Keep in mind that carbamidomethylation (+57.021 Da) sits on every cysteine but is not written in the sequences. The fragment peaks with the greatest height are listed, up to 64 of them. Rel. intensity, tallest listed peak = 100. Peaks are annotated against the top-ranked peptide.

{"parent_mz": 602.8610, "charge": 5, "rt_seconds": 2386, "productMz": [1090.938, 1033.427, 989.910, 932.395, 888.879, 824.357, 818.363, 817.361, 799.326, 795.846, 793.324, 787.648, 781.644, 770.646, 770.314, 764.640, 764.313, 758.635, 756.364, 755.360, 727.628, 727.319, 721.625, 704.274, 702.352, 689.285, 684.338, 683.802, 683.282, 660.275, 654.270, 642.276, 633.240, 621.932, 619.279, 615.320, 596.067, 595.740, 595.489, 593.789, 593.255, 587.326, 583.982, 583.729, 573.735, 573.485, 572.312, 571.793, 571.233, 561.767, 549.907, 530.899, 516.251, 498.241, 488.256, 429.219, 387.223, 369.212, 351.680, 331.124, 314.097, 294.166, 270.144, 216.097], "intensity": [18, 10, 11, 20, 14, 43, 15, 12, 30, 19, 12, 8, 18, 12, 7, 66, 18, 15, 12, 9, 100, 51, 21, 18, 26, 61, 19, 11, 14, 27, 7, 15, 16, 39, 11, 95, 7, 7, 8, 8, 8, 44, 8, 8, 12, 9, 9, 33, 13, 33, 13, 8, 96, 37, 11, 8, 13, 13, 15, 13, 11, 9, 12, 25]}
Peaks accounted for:
561.767 y(10)++
619.279 y(11)++ +D
683.802 y(12)++ +E
727.319 y(13)++ +S
795.846 y(14)++ +H
530.899 y(14)+++
824.357 y(15)++ +G
549.907 y(15)+++
888.879 y(16)++ +E
932.395 y(17)++ +S
621.932 y(17)+++
989.910 y(18)++ +D
660.275 y(18)+++
1033.427 y(19)++ +S
689.285 y(19)+++
1090.938 y(20)++ +D
727.628 y(20)+++
770.314 y(21)+++ +Q
799.326 y(22)+++ +S
429.219 b(4)+
516.251 b(5)+ +S
615.320 b(6)+ +V
702.352 b(7)+ +S
351.680 b(7)++
498.241 b(5)-H2O+
684.338 b(7)-H2O+
488.256 a(5)+
587.326 a(6)+
216.097 SQ internal
331.124 SQD internal
770.646 y(21)+++ iso1
Hits:
- RQGSSVSQDSDSEGHSEDSERWSGSASR, probability 99%
Calculated monoisotopic mass: 3009.2681 Da
Share of listed intensity explained: 67%
Cleavages seen: 15 of 27
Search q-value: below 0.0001
Protein's organism: Homo sapiens
Precursor neutral mass: 3009.269 Da
Order not shown by the fragments: R1-S4, S19-R28

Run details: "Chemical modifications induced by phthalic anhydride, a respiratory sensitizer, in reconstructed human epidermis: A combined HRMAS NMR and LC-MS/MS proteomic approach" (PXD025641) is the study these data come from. Derived from Homo sapiens. The study examines how the respiratory sensitizer phthalic anhydride chemically modifies proteins in a reconstructed human epidermis model. Epidermis samples topically exposed to 13C-labelled phthalic anhydride were analysed by shotgun proteomics to find haptenated residues, alongside a control sample. Sample details: material: reconstructed human epidermis. Enzyme used for proteolysis: trypsin. Tandem mass spectra were obtained on Q Exactive HF.